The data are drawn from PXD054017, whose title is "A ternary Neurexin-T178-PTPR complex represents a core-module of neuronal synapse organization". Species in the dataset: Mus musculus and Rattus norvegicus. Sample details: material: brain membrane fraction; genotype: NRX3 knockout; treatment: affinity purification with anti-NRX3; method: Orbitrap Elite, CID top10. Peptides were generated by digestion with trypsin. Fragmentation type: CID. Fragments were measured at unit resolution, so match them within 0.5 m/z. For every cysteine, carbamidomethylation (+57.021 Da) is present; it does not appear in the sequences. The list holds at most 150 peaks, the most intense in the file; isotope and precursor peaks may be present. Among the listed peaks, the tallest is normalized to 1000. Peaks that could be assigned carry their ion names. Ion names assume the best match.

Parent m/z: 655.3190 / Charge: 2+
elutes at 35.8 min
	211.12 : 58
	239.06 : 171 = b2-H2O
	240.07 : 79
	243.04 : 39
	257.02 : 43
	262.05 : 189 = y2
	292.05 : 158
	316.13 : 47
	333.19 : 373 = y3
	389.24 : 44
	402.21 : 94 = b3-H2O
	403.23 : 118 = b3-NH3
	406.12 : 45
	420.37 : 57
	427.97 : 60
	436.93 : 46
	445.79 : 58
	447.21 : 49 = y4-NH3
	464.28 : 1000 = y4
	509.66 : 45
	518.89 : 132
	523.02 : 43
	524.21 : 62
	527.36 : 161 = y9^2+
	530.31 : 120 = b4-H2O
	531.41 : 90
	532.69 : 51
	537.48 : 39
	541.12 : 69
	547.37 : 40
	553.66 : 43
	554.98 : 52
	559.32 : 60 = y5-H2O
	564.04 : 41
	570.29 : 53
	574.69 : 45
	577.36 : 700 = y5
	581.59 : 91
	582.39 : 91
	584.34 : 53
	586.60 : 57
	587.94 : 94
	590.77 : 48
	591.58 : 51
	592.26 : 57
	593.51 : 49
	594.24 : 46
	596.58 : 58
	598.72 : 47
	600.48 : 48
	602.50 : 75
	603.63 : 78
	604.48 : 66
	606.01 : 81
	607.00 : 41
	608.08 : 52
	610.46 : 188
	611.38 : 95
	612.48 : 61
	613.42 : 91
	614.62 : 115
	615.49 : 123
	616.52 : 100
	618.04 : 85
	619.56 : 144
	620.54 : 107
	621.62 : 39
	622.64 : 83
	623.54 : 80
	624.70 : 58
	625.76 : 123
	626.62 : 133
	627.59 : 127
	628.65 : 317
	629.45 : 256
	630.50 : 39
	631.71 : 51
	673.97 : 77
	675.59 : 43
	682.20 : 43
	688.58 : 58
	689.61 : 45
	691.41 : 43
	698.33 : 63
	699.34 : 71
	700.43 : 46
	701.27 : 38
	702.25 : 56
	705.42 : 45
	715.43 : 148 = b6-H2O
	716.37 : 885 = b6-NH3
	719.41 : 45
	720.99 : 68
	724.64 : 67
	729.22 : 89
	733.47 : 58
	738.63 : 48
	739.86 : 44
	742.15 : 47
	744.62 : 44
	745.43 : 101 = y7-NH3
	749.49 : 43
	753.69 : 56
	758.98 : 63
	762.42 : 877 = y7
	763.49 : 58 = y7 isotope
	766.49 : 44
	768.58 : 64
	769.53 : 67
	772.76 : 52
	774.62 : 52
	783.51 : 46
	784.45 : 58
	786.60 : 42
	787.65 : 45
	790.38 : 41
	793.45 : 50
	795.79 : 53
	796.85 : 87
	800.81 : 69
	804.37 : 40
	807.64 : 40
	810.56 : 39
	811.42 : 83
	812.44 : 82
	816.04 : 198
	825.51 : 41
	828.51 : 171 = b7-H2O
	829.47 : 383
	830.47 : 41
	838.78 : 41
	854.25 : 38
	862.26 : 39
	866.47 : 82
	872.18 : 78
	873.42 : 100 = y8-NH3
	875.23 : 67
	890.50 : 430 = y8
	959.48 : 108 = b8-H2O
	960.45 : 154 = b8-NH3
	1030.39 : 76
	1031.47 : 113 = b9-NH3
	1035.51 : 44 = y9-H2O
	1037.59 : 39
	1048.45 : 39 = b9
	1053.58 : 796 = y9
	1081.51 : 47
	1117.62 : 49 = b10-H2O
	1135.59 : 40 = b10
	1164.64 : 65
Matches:
1. QQYQNALMASR 0.99
Cleavages seen: 8 of 10 | Order taken from the database: N5-A6